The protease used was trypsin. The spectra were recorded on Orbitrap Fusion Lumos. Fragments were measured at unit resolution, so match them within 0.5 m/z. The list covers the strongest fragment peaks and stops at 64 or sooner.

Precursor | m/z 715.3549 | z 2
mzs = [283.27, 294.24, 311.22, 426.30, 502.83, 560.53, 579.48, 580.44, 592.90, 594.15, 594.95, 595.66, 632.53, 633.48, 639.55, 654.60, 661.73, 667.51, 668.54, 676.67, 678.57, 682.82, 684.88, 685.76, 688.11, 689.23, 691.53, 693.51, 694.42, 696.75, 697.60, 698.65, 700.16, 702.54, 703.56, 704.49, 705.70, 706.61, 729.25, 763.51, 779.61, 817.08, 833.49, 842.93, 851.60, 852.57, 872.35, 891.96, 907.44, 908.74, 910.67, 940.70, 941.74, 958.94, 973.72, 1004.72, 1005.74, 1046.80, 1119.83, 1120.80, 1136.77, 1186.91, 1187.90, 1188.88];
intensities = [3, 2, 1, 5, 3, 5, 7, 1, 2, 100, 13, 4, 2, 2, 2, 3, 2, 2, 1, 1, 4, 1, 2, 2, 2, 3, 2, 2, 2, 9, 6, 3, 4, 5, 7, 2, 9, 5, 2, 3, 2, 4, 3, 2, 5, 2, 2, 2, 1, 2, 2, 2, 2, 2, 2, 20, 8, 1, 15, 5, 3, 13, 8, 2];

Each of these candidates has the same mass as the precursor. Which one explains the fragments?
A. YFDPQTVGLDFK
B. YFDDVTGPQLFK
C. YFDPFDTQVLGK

A, that is, YFDPQTVGLDFK. Ion types: b and y; matched: 15 for A, 11 for B and 8 for C.

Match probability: 0.99
Ion assignments:
283.27 → a2
426.30 → b3
560.53 → y10^2
579.48 → y5
580.44 → y5 isotope
678.57 → y6
779.61 → y7
833.49 → b7-H2O
851.60 → b7
852.57 → b7 isotope
1004.72 → y9
1005.74 → y9 isotope
1119.83 → y10
1120.80 → y10 isotope
1136.77 → b10